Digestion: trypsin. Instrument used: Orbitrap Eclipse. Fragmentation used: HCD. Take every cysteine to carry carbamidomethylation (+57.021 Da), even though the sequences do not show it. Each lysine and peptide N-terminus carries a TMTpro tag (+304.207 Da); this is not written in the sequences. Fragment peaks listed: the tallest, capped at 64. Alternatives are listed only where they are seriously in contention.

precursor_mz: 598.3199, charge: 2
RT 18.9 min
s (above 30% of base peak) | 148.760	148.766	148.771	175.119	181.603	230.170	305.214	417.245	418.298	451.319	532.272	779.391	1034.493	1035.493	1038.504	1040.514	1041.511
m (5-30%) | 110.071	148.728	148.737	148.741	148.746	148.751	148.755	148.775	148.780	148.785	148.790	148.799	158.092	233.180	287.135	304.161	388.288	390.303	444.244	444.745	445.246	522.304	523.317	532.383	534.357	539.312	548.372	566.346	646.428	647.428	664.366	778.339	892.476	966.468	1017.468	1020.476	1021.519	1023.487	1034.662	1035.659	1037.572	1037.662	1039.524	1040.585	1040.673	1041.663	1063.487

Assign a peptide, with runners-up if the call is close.
  LMDDIER	0.95

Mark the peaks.
779.391 is b4, 417.245 is y3, 175.119 is y1, 532.272 is y4, 418.298 is b1, 305.214 is cleaved tag, 664.366 is b3, 892.476 is b5, 158.092 is y1-17, 287.135 is y2-17, 390.303 is a1, 778.339 is y6, 304.161 is y2, 1021.519 is b6

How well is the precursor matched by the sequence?
That is an error of +1.1 ppm, since the calculated m/z is 598.3192.

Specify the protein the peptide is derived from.
ELL-associated factor 2 (Eaf2, Q91ZD6), residues 155 to 161; it is shared, with other genes numbering 2.

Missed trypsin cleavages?
Missed sites: 0.